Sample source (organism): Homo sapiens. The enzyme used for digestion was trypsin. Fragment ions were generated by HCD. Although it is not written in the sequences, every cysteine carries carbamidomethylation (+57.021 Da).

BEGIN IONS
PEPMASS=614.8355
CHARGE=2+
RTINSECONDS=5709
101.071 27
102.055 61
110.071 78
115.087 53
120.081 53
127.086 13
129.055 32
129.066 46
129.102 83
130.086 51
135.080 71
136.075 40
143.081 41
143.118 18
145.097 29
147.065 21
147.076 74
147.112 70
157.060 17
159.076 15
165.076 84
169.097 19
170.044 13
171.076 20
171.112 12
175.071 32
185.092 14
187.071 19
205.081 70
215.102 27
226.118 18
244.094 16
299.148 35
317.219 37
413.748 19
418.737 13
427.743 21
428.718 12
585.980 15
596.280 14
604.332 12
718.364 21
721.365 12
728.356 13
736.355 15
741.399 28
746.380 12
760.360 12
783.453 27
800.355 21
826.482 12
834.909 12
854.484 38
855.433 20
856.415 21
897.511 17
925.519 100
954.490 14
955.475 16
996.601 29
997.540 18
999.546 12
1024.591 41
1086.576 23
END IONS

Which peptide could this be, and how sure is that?
AASGALRNLAVDA
Conf.: confident, 99%

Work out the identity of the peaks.
a2: 115.087
b2: 143.081
y2-H2O: 187.071
y2: 205.081
b9-H2O++: 418.737
b9++: 427.743
b8: 741.399
a9: 826.482
b9: 854.484
b10: 925.519
y10: 999.546
b11: 1024.591
y11: 1086.576

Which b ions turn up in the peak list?
b2, b8, b9, b10 and b11.

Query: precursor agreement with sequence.
A theoretical m/z of 614.8359 puts the error at -0.6 ppm.

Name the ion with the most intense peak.
You are looking at b10 at m/z 925.519, which corresponds to the first 10 residues (AASGALRNLA), charge 1+.